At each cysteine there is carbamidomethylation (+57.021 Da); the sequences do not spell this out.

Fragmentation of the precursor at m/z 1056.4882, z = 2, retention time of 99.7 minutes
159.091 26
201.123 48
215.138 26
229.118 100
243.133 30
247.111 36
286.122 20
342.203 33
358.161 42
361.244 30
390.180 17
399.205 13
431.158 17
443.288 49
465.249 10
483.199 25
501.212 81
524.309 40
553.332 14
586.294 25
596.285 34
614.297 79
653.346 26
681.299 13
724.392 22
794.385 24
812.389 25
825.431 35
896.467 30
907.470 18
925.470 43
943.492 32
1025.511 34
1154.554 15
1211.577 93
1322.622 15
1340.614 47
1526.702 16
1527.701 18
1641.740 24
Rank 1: VELEDWEGEEATAEYTLK, probability 99%
Formula: C93H138N20O36
Monoisotopic mass: 2110.9583 Da
Error: +1.7 ppm
Share of listed intensity explained: 58%
Backbone bonds with an ion: 14 of 17
Taxon: Salmo salar
Measured neutral mass: 2110.962 Da
Peak labels:
361.244: y_3
524.309: y_4
653.346: y_5
724.392: y_6
825.431: y_7
896.467: y_8
1025.511: y_9
1154.554: y_10
1211.577: y_11
1340.614: y_12
1526.702: y_13
1641.740: y_14
229.118: b_2
342.203: b_3
1322.622: y_12-H2O
201.123: a_2
215.138: TL internal
243.133: EL internal
358.161: LED internal
431.158: EDW internal
159.091: imm. W
1527.701: y_13 13C

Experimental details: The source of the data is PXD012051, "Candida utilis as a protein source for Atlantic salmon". Sample: Salmo salar. Sample conditions: material: blood plasma. Proteins were proteolysed with trypsin. MS/MS acquired on Q Exactive.